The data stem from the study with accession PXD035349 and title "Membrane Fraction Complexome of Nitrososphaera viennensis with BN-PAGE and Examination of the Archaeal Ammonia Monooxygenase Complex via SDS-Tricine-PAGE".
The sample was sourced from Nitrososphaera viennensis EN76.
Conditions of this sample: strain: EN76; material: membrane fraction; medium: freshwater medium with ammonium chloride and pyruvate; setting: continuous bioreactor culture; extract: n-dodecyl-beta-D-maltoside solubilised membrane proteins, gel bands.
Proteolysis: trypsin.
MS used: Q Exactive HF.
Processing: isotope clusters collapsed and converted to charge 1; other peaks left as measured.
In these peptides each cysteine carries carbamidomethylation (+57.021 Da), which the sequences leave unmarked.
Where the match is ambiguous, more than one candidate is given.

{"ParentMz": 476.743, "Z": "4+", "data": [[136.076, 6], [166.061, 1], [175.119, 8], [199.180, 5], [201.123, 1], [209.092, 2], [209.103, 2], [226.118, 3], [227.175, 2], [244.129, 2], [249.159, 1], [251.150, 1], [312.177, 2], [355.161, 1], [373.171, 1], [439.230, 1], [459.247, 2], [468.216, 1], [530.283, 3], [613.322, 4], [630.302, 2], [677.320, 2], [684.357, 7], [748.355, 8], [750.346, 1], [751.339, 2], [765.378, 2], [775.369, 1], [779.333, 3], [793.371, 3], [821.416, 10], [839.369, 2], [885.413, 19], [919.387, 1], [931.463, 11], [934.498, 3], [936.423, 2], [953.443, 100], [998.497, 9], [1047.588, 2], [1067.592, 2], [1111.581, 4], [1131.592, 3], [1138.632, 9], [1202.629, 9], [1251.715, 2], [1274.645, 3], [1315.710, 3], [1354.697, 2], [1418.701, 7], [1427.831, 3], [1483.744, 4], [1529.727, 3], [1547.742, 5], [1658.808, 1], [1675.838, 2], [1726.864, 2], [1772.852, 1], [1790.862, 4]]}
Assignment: LDKEGSYIIHAM(+15.99)AFHR
Conf.: 99%
PTMs: oxidation on M12
Molecular formula: C85H130N24O24S
Calculated monoisotopic mass: 1902.9411 Da
Backbone bonds with an ion: 14 of 15
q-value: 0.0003
Protein: Uncharacterized protein (NVIE_016730, A0A060HR06)
Neutral mass: 1902.943 Da
Residues the ladder does not order: G5-S6
Peak assignments: imm Y (136.076), y1 (175.119), a2 (201.123), y2 (312.177), int DKE-H2O (355.161), int DKE (373.171), y3 (459.247), y4 (530.283), y5-CH4SO (613.322), b6 (630.302), y5 (677.320), y6-CH4SO (684.357), y6 (748.355), a7 (765.378), b7-H2O (775.369), b7 (793.371), y7-CH4SO (821.416), y7 (885.413), y8-CH4SO (934.498), y8 (998.497), y9-CH4SO (1047.588), y9 (1111.581), y10 (1274.645), y12-CH4SO (1354.697), y12 (1418.701), y13-CH4SO (1483.744), y13-H2O (1529.727), y13 (1547.742), y14-NH3 (1658.808), y14 (1675.838), y15-CH4SO (1726.864), y15-H2O (1772.852), y15 (1790.862)